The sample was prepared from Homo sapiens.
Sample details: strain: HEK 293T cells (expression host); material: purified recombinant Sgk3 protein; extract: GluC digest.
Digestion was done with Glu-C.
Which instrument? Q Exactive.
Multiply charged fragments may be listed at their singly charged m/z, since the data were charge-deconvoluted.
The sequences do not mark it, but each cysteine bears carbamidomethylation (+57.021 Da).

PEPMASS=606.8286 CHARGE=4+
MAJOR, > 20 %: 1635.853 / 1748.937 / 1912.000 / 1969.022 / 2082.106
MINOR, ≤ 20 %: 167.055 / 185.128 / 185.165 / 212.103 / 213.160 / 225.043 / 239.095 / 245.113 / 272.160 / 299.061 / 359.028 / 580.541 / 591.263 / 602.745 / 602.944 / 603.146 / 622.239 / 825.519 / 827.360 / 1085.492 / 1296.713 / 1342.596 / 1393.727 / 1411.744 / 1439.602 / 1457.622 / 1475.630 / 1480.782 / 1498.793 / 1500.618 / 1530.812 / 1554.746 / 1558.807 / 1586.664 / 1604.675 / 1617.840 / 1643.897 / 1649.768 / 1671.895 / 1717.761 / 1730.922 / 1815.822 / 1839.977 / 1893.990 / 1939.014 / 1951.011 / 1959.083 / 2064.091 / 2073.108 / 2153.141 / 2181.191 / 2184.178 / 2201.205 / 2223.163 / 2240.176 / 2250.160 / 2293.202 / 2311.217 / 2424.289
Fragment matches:
185.128  b2
185.165  int IV-28
213.160  int IV
245.113  y2
272.160  b3
622.239  y5-17
1480.782  y12-18
1498.793  y12
1617.840  y13-18
1635.853  y13
1730.922  y14-18
1748.937  y14
1893.990  y15-18
1912.000  y15
1939.014  b17
1951.011  y16-18
1969.022  y16
2064.091  y17-18
2082.106  y17
2153.141  y18
2223.163  y19-17
2240.176  y19
2293.202  y20-18
2311.217  y20
2424.289  prec
Match: IASALGYLHSIKIVYRDLKPE with a calcium ion in place of two protons (+37.947 Da) (unlocalised), probable, 90%
From protein: Serine/threonine-protein kinase Sgk3 (SGK3, Q96BR1) | Location: 270-290